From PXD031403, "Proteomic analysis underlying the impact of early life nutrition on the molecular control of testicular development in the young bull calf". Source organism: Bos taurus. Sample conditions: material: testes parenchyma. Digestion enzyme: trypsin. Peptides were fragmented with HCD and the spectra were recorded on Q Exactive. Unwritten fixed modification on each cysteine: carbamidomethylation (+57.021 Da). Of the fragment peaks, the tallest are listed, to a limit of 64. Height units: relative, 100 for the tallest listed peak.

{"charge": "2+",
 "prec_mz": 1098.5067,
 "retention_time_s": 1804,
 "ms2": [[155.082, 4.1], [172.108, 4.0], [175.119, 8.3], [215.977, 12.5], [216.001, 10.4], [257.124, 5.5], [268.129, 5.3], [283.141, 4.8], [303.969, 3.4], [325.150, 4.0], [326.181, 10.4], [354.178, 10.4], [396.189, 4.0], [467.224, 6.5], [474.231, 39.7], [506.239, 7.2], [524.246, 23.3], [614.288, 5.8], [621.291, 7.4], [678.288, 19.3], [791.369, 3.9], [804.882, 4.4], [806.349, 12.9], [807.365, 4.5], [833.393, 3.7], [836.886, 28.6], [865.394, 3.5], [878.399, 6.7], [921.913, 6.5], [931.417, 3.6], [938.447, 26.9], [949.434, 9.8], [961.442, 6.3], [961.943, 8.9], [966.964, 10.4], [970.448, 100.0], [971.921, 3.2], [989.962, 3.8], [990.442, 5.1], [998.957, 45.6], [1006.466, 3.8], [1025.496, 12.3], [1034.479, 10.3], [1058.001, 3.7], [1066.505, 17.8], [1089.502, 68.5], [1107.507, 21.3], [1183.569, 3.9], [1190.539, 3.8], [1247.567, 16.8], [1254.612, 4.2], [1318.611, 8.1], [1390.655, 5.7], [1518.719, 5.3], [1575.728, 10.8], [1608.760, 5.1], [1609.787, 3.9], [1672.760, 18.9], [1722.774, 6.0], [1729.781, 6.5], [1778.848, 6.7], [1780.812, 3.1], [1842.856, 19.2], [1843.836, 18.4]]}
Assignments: 175.119 y1 +R, 474.231 y4 +P[+15.9949]GE, 678.288 y6 +GM[+15.9949], 806.349 y7 +Q, 1089.502 y10 +P[+15.9949]GL, 1190.539 y11 +T, 1247.567 y12 +G, 1318.611 y13 +A, 1672.760 y17, 836.886 y17++, 1729.781 y18 +G, 865.394 y18++, 921.913 y19++ +P[+15.9949], 970.448 y20++ +P, 998.957 y21++ +G, 1034.479 y22++ +A, 257.124 b4, 354.178 b5 +P, 467.224 b6 +P[+15.9949], 524.246 b7 +G, 621.291 b8 +P, 791.369 b10 +P[+15.9949]G, 878.399 b11 +S, 949.434 b12 +A, 1006.466 b13 +G, 1107.507 b14 +T, 1390.655 b17 +P[+15.9949]GL, 1518.719 b18 +Q, 1575.728 b19 +G, 1722.774 b20 +M[+15.9949], 614.288 y6-CH4SO, 1025.496 y10-CH4SO, 1183.569 y12-CH4SO, 1254.612 y13-CH4SO, 1608.760 y17-CH4SO, 804.882 y17-CH4SO++, 833.393 y18-CH4SO++, 938.447 y20-CH4SO++, 961.442 y20-H2O++, 961.943 y20-NH3++, 989.962 y21-H2O++, 990.442 y21-NH3++, 506.239 b7-H2O, 931.417 b12-H2O, 172.108 a3, 326.181 a5, 1066.505 precursor-CH4SO++, 155.082 int(GP), 268.129 int(GPP[+15.9949]), 325.150 int(GPP[+15.9949]G)
Ranking:
  GAAGPP[+15.9949]GPP[+15.9949]GSAGTP[+15.9949]GLQGM[+15.9949]P[+15.9949]GER, 75%
Measured neutral mass: 2194.999 Da